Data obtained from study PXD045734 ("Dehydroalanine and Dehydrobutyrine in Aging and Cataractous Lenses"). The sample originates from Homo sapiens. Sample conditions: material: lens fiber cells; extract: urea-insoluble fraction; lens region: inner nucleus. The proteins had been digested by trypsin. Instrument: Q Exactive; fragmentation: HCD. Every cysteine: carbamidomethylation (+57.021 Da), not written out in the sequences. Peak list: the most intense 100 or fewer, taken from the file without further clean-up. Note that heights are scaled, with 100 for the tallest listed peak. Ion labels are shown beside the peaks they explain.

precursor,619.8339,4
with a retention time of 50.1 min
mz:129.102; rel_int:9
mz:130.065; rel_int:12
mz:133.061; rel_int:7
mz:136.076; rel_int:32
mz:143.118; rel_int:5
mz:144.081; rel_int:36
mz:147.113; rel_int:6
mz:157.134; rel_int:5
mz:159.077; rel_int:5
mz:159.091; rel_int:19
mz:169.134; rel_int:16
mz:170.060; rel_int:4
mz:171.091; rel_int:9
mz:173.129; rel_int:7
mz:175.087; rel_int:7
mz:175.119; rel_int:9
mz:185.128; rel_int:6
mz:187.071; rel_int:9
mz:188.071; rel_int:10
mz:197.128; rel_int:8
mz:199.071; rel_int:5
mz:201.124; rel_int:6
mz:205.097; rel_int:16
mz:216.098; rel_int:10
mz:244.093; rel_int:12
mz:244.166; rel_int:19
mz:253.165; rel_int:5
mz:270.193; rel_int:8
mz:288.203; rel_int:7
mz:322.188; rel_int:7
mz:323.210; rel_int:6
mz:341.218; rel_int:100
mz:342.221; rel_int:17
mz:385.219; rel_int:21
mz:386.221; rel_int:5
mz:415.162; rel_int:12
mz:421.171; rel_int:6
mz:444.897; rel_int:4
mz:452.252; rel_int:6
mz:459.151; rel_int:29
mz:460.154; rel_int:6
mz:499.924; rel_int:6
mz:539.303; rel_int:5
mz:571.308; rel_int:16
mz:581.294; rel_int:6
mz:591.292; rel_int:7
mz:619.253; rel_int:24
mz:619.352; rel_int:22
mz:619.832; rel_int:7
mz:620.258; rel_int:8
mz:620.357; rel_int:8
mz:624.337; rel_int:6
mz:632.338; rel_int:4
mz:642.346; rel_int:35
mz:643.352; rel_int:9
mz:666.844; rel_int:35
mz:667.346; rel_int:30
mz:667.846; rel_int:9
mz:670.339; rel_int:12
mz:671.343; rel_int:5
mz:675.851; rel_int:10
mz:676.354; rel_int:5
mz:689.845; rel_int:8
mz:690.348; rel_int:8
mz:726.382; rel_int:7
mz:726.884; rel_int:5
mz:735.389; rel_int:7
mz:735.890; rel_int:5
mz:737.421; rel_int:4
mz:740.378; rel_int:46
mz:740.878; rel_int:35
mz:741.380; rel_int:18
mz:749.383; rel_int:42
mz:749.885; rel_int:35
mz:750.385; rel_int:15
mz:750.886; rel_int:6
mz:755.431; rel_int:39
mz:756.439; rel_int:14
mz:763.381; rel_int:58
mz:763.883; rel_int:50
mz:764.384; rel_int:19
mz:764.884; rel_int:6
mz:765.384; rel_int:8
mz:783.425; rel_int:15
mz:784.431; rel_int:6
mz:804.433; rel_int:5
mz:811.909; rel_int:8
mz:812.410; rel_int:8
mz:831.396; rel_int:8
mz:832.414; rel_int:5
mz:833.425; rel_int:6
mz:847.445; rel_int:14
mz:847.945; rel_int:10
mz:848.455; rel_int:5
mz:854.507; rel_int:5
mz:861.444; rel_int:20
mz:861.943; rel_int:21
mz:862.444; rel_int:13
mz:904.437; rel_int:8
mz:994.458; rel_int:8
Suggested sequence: no reliable match
Measured neutral mass: 2475.306 Da